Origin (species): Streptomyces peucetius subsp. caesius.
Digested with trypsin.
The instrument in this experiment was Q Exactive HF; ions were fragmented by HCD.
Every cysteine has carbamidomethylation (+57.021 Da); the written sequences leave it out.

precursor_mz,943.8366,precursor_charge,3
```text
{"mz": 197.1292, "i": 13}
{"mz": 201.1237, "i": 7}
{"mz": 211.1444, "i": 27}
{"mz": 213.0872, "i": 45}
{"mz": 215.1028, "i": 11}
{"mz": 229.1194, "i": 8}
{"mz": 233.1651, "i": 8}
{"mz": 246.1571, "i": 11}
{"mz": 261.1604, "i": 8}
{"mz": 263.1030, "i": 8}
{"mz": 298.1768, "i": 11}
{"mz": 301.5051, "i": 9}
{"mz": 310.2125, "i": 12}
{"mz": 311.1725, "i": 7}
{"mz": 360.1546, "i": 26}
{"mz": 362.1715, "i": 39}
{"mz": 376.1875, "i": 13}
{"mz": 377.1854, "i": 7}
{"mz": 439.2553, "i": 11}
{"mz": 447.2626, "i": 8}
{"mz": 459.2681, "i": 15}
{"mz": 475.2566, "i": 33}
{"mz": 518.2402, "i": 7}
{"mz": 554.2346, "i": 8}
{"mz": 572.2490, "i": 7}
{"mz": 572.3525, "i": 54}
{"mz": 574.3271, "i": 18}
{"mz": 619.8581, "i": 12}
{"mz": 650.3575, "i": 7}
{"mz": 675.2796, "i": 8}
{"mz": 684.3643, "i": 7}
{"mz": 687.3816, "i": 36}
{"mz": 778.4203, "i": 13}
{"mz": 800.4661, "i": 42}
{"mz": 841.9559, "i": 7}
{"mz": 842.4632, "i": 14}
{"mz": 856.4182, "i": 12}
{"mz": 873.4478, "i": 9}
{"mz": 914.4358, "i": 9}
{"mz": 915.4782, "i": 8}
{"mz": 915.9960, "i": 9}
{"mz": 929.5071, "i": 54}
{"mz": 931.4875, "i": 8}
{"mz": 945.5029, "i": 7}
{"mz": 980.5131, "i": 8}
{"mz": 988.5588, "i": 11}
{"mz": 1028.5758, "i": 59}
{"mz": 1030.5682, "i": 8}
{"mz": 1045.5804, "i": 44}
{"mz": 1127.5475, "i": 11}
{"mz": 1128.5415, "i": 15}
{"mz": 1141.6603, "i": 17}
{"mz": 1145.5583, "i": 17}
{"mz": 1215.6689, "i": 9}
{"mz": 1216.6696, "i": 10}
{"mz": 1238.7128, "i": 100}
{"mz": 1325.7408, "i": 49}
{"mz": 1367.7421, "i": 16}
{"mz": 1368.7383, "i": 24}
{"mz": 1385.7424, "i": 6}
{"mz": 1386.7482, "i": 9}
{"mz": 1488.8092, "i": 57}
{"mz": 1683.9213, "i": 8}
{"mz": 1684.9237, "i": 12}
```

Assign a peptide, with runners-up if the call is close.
{"VDFLVNNAGTNPVYSPIVELDLNVAR": "99%"}

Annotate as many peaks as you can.
246.1571 y2
459.2681 y4
572.3525 y5
687.3816 y6
800.4661 y7
929.5071 y8
1028.5758 y9
1141.6603 y10
1238.7128 y11
619.8581 y11^2
1325.7408 y12
1488.8092 y13
1684.9237 y15
215.1028 b2
362.1715 b3
475.2566 b4
574.3271 b5
873.4478 b8
1145.5583 b11
856.4182 b8-NH3
1127.5475 b11-H2O
1128.5415 b11-NH3
447.2626 a4
197.1292 int. PV
201.1237 int. VE-CO
211.1444 int. PI
229.1194 int. VE
233.1651 int. FL-CO
261.1604 int. FL
263.1030 int. DF
298.1768 int. SPI
310.2125 int. PIV
311.1725 int. NPV
376.1875 int. DFL
439.2553 int. PIVE

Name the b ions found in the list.
b2, b3, b4, b5, b8 and b11.

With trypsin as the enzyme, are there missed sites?
Missed cleavages: none.

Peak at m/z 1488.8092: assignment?
The m/z 1488.8092 peak is y13, meaning the last 13 residues (YSPIVELDLNVAR), charge 1+.